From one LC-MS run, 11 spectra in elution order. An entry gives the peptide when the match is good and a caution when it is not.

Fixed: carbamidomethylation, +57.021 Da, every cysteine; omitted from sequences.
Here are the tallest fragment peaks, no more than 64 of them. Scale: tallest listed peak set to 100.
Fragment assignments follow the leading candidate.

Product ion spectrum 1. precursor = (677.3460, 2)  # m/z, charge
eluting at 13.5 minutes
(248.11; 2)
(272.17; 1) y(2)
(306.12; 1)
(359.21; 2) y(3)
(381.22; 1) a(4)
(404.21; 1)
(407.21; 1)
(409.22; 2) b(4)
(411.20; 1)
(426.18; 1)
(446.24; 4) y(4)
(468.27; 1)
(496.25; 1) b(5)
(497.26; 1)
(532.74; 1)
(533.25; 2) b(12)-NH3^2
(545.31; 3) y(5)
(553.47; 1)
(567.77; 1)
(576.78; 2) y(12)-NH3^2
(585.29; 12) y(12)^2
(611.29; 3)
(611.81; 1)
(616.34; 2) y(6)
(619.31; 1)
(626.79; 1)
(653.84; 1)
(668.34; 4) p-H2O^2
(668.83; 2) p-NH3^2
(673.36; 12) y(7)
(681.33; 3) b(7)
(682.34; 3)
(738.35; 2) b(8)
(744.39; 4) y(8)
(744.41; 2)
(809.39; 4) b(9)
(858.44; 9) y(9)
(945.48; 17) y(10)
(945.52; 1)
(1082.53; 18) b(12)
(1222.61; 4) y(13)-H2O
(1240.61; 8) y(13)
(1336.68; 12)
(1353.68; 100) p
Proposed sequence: IASHSNAGAVSSPR
Estimated confidence: 99%
Modified residues: none
Precursor error: -1.6 ppm
Organism: Caulobacter vibrioides

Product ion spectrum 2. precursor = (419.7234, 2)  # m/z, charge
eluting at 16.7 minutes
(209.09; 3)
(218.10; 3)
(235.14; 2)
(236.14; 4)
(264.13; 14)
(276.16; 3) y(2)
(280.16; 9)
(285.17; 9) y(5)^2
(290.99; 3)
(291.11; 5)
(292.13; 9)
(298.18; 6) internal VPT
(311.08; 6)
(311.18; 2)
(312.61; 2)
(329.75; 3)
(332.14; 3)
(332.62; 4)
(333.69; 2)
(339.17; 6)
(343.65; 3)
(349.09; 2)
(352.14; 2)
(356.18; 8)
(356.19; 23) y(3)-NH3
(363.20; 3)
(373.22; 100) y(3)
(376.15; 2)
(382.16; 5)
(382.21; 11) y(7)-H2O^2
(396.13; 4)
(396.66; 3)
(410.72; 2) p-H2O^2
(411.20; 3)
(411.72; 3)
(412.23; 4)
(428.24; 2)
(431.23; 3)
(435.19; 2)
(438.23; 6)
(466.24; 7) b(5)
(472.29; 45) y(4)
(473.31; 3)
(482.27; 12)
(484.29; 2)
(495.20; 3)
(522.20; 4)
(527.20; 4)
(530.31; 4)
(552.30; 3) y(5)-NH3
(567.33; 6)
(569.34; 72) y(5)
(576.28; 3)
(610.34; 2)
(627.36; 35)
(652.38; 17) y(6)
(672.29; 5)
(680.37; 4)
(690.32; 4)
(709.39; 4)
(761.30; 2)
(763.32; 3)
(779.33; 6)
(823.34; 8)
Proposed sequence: GET[Dehydrated]PVPTR
Estimated confidence: 90%
Modified residues: dehydration on T3
Precursor error: -2.6 ppm
Organism: Caulobacter vibrioides

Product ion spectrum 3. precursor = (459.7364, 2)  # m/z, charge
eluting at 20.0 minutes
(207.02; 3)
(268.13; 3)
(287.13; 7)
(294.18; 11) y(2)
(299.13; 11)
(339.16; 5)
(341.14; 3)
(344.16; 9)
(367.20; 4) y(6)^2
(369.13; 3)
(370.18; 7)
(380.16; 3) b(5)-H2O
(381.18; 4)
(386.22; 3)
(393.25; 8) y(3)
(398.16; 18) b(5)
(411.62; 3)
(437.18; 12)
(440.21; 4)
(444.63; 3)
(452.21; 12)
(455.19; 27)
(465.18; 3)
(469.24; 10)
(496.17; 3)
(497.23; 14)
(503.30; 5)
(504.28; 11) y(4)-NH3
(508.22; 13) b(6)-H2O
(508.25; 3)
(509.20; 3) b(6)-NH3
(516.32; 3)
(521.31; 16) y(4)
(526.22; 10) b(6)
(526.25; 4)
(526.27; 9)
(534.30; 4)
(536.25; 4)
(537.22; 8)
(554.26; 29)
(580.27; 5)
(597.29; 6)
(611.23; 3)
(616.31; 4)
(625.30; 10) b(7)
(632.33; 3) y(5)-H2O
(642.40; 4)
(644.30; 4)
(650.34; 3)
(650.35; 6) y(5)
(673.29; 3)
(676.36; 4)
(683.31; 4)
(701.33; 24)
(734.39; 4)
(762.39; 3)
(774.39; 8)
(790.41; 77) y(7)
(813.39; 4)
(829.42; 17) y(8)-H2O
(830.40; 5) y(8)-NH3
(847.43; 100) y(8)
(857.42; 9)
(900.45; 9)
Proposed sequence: AGGT[Dehydrated]EQVFK
Estimated confidence: 80%
Other contenders: AGGTE[Dehydrated]QVFK - 10%
The doubt is over which residue is modified.
Organism: Caulobacter vibrioides

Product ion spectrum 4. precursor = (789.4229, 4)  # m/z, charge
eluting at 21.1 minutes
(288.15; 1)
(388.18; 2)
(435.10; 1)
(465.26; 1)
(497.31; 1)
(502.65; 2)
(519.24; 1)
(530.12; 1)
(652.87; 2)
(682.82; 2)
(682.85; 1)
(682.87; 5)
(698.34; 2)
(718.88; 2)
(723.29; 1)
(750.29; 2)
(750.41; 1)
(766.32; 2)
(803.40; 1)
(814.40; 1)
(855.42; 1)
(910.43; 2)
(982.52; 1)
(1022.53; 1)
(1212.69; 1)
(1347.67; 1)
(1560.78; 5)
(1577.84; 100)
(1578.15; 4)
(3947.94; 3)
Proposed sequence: none found

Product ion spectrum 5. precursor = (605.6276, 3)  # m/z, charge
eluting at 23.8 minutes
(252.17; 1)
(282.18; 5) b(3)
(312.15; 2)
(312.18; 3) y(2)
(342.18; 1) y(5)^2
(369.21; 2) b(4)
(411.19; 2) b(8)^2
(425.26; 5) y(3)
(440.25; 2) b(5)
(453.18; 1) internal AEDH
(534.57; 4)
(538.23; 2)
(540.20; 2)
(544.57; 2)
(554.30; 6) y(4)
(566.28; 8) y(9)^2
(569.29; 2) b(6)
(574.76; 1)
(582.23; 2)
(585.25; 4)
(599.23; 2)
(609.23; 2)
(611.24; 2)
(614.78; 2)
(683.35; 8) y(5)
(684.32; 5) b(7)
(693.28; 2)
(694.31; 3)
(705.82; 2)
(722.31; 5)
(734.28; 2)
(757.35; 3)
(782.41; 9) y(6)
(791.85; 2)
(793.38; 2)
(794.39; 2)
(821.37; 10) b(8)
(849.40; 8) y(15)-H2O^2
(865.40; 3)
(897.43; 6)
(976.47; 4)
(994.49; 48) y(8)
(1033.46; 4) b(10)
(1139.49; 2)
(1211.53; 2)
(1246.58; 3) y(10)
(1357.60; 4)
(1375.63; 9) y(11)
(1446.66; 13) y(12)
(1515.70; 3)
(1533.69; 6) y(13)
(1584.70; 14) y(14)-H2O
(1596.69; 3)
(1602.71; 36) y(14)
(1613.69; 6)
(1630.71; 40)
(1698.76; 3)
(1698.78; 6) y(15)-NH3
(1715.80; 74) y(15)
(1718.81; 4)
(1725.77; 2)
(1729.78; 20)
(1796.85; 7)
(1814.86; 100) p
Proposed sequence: VLS[Dehydrated]SAEDHPDVEELHR
Estimated confidence: 65%
Other contenders: VLSS[Dehydrated]AEDHPDVEELHR - 20%
The doubt is over which residue is modified.
Organism: Caulobacter vibrioides

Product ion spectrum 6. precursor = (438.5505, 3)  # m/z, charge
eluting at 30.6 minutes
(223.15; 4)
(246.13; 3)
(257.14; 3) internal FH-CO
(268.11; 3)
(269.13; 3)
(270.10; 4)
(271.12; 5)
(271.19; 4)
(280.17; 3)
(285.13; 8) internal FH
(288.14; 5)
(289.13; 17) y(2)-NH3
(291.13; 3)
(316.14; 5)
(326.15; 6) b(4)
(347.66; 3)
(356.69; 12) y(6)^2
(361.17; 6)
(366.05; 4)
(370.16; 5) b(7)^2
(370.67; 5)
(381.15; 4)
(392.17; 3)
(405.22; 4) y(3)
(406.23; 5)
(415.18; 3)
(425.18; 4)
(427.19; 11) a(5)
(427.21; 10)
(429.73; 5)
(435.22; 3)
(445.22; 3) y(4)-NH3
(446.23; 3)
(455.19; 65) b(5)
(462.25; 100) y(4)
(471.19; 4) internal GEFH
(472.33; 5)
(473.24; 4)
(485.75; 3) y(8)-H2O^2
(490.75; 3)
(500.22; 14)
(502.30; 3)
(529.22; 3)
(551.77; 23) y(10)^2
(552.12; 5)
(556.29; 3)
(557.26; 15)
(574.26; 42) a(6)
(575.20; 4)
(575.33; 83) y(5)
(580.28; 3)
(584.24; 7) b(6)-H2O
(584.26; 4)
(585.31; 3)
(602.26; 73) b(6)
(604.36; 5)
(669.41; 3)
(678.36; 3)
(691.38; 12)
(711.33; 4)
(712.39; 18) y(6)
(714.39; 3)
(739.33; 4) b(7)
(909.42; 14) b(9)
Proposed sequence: QT[Dehydrated]GGEFHIGVMR
Estimated confidence: 50%
Other contenders: QTGGE[Dehydrated]FHIGVMR - 35%
The doubt is over which residue is modified.
Organism: Caulobacter vibrioides

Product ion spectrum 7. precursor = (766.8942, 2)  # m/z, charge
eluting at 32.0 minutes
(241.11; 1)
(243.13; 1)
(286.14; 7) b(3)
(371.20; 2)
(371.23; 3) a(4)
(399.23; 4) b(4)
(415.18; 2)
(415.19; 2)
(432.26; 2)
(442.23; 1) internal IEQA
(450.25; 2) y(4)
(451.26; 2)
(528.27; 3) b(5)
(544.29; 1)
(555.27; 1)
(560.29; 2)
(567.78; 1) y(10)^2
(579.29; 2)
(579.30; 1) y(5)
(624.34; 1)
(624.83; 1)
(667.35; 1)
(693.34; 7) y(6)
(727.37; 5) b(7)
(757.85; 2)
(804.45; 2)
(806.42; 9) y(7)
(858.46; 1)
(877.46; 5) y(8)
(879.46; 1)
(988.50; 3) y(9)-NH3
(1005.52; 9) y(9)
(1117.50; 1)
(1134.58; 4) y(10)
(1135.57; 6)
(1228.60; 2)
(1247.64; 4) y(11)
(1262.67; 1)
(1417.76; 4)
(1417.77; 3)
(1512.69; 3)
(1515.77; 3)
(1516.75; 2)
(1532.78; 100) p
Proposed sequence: GEVIEQALNETTTK
Estimated confidence: 99%
Modified residues: none
Precursor error: +0.6 ppm
Organism: Caulobacter vibrioides

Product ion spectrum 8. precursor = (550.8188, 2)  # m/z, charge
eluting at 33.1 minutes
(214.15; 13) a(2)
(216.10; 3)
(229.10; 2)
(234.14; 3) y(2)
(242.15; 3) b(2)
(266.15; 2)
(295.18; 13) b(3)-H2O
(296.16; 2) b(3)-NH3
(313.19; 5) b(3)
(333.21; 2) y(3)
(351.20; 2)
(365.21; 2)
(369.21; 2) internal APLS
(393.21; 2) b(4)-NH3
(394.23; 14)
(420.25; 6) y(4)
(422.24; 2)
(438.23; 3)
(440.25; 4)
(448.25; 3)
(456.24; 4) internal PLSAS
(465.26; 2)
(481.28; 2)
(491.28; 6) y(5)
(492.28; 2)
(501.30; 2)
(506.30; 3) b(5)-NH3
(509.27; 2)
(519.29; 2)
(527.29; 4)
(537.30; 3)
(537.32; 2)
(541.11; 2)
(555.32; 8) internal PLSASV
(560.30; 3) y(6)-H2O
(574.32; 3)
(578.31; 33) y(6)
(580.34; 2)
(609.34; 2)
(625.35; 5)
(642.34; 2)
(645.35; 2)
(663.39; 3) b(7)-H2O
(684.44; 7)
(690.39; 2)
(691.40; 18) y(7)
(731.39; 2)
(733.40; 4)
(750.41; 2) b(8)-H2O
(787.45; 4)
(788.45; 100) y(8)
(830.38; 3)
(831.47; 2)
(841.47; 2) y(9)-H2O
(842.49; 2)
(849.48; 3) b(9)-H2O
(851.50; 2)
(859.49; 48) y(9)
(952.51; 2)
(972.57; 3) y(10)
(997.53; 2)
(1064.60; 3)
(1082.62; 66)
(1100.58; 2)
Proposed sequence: QIAPLSASVSK
Estimated confidence: 99%
Modified residues: none
Precursor error: -0.6 ppm
Organism: Caulobacter vibrioides

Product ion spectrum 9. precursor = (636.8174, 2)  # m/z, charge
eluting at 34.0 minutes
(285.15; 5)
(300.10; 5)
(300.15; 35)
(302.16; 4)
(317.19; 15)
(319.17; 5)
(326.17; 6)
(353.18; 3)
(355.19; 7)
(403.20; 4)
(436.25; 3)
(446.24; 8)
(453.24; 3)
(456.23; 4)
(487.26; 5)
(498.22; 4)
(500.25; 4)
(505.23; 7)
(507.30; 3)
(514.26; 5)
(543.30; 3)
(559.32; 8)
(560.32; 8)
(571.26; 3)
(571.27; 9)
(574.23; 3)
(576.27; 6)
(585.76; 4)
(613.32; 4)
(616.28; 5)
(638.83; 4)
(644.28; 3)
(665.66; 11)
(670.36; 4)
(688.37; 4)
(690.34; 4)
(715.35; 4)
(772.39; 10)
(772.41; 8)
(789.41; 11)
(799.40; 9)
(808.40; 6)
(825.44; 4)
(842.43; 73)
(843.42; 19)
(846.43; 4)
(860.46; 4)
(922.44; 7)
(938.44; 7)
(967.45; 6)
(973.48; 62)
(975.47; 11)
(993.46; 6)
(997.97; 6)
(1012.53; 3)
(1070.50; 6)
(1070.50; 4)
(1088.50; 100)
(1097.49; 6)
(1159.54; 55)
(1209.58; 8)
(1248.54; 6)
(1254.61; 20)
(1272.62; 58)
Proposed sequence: no reliable match

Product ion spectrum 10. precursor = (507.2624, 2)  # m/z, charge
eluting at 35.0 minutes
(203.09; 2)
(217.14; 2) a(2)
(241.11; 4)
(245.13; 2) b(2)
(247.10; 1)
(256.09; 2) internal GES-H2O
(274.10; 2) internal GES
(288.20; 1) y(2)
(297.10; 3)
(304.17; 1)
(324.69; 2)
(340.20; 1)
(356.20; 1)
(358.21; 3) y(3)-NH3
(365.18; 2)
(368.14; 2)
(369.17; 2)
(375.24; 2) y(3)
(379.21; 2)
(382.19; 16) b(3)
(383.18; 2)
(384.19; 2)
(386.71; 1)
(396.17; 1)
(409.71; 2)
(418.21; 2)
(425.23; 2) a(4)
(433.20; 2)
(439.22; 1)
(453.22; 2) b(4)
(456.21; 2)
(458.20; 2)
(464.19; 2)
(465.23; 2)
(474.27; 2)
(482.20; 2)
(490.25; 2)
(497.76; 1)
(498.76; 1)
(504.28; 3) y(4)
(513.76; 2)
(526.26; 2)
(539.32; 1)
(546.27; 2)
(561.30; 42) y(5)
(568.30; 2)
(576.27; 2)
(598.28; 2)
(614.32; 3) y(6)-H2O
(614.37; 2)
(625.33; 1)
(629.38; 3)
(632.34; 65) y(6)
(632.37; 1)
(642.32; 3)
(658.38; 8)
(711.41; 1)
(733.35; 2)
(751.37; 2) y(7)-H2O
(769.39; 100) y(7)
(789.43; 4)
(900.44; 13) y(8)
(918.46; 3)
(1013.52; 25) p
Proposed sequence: LMHAGESIR
Estimated confidence: 99%
Modified residues: none
Precursor error: -2.1 ppm
Organism: Caulobacter vibrioides

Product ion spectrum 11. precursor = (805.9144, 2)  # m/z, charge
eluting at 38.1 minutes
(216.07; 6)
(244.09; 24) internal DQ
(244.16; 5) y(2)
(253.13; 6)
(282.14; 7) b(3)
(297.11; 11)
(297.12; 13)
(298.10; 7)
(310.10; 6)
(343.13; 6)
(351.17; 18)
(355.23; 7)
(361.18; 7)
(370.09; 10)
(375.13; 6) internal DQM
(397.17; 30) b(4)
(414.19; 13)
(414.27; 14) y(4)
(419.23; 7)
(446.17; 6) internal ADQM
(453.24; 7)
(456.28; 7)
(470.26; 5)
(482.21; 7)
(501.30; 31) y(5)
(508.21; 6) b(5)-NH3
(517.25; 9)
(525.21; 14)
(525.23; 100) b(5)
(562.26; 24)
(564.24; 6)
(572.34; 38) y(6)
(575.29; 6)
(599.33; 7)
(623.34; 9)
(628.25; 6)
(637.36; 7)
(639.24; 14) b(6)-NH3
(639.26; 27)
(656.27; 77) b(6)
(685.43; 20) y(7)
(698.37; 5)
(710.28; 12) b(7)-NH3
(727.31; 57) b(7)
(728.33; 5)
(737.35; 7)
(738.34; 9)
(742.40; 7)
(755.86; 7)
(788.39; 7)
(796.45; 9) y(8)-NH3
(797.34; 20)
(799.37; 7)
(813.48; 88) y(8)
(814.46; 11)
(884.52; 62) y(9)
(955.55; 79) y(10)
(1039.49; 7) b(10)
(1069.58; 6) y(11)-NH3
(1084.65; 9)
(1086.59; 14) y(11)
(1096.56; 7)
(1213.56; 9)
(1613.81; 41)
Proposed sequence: [Glu->pyro-Glu]-EVADQMAAQIASIGPK
Estimated confidence: 75%

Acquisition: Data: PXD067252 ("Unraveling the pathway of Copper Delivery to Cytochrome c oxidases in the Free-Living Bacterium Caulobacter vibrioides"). The sample was taken from Caulobacter vibrioides NA1000. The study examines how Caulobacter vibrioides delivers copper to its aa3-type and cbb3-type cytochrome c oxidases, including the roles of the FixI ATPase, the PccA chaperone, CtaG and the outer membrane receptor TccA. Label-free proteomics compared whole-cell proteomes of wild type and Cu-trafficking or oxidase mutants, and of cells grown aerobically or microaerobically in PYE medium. The sample: strain: NA1000; material: whole cells. Proteolysis was carried out with trypsin. Acquired on timsTOF Pro.